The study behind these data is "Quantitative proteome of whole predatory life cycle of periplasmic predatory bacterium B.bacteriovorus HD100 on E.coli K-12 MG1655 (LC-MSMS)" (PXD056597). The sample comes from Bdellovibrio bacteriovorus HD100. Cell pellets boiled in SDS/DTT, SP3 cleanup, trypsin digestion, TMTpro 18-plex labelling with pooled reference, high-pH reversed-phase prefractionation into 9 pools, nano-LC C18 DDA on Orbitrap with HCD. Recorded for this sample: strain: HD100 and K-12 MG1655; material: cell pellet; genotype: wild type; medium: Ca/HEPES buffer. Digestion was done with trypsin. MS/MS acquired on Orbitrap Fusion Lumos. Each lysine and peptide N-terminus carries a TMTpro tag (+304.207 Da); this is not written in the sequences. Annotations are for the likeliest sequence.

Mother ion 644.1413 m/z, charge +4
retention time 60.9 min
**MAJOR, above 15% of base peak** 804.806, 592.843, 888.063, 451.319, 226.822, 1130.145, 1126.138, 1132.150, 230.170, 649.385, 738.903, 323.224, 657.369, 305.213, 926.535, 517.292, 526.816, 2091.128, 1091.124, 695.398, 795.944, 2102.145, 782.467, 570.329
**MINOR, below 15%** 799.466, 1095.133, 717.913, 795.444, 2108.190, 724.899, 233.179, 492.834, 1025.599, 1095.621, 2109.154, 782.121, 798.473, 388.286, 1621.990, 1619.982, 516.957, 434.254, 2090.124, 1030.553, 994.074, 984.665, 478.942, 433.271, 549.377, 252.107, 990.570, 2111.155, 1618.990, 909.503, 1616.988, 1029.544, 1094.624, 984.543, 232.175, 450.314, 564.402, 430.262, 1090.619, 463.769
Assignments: y1+ +K at 451.319, y3+ +TK at 984.665, y3++ at 492.834, y4++ +L at 549.377, b1+ +E at 434.254, b4++ +KGE at 526.816, b6++ +FN at 657.369, b7++ +Y at 738.903, b8++ +L at 795.444, whole tag at 305.213, b8++ isotope at 795.944
Rank 1: EKGEFNYLTKK
Chance of being right: 99%
Modified residues: only the fixed ones | Molecular formula: C94[13C]28H197N19[15N]8O31 | Precursor error: -0.4 ppm | Intensity explained: 19% | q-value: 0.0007 | From protein: Small ribosomal subunit protein uS2 (rpsB, Q6MGY6) | Residues: 122-132 | Taxon: Bdellovibrio bacteriovorus | Order not shown by the fragments: K2-E4, F5-N6, T9-K10